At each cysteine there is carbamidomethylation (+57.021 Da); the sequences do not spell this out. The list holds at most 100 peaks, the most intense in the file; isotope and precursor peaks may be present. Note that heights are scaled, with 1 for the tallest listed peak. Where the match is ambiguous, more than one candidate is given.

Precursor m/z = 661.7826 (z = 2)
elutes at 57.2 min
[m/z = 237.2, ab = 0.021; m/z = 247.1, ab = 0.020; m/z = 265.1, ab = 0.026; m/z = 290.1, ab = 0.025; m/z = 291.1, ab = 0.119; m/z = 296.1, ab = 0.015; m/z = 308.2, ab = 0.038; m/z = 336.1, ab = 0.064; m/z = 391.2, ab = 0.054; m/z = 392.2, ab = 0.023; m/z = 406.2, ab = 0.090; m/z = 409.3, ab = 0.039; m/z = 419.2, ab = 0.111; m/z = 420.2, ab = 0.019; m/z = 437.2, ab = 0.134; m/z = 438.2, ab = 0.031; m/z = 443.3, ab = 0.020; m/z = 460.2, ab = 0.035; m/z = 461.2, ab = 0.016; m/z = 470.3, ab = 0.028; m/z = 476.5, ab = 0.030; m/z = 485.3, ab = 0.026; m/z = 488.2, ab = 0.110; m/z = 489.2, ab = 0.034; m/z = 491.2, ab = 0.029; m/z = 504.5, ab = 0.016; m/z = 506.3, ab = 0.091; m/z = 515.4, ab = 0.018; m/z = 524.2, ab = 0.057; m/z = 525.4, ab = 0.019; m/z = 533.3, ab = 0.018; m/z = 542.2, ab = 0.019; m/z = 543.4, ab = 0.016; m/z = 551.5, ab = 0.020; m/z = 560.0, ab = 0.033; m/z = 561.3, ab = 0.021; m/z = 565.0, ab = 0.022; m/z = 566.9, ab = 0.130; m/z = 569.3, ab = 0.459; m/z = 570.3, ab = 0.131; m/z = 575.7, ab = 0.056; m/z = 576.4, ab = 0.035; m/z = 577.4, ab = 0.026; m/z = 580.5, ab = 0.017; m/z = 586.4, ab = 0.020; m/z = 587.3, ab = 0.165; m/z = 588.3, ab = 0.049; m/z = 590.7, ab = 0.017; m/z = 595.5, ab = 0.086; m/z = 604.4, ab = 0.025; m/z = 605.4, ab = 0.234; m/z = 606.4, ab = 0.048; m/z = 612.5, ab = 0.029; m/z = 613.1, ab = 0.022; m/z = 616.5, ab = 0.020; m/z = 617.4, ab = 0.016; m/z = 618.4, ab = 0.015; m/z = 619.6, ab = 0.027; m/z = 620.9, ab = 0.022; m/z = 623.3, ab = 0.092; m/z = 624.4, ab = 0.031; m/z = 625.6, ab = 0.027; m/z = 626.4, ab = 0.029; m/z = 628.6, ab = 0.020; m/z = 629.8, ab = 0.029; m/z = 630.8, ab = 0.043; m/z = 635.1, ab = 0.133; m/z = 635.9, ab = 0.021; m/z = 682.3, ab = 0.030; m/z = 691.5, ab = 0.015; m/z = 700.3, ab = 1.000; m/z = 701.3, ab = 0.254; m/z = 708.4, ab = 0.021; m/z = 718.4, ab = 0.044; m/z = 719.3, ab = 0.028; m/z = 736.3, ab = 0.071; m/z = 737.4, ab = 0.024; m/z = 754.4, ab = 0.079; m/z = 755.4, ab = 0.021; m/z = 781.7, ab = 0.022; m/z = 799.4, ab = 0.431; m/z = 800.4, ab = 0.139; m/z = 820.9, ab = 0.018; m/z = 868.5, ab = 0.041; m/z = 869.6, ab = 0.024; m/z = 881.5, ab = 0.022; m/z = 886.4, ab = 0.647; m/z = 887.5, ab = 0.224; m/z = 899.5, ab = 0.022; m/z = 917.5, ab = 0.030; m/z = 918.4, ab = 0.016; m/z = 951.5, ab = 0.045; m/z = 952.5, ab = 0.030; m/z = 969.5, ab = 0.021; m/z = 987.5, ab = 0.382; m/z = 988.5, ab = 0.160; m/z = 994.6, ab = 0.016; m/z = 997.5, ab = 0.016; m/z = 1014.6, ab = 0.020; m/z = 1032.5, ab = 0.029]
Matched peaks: {"291.1": "y3 +GSK", "406.2": "y4 +D", "569.3": "y5 +Y", "700.3": "y6 +M", "799.4": "y7 +V", "886.4": "y8 +S", "987.5": "y9 +T", "336.1": "b3 +N[Deamidated]GY", "437.2": "b4 +T", "524.2": "b5 +S", "623.3": "b6 +V", "754.4": "b7 +M", "917.5": "b8 +Y", "1032.5": "b9 +D", "682.3": "y6-H2O", "868.5": "y8-H2O", "969.5": "y9-H2O", "566.9": "y10-H2O^2", "595.5": "y11-H2O^2", "419.2": "b4-H2O", "506.3": "b5-H2O", "605.4": "b6-H2O", "736.3": "b7-H2O", "308.2": "a3", "438.2": "b4 13C", "525.4": "b5 13C", "570.3": "y5 13C", "606.4": "b6-H2O 13C", "624.4": "b6 13C", "701.3": "y6 13C", "737.4": "b7-H2O 13C", "755.4": "b7 13C", "800.4": "y7 13C", "869.6": "y8-H2O 13C", "887.5": "y8 13C", "918.4": "b8 13C", "988.5": "y9 13C"}
First choice: N[Deamidated]GYTSVMYDGSK, 0.99
Modifications: deamidation on N1
Theoretical neutral mass: 1321.5496 Da
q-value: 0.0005
Species: Mesomycoplasma hyopneumoniae
Neutral mass: 1321.551 Da
Order not shown by the fragments: N1-Y3, G10-K12

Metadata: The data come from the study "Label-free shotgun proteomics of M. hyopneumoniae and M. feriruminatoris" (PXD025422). Species listed for the study: Mesomycoplasma hyopneumoniae 232 and Mycoplasma feriruminatoris. The sample: strain: 232; material: cells; medium: Hayflick medium without glucose with 0.5% sodium pyruvate; time: 48 h growth. Proteins were proteolysed with trypsin. Instrument: LTQ Orbitrap Velos, CID. Expect fragment mass errors of up to 0.5 m/z.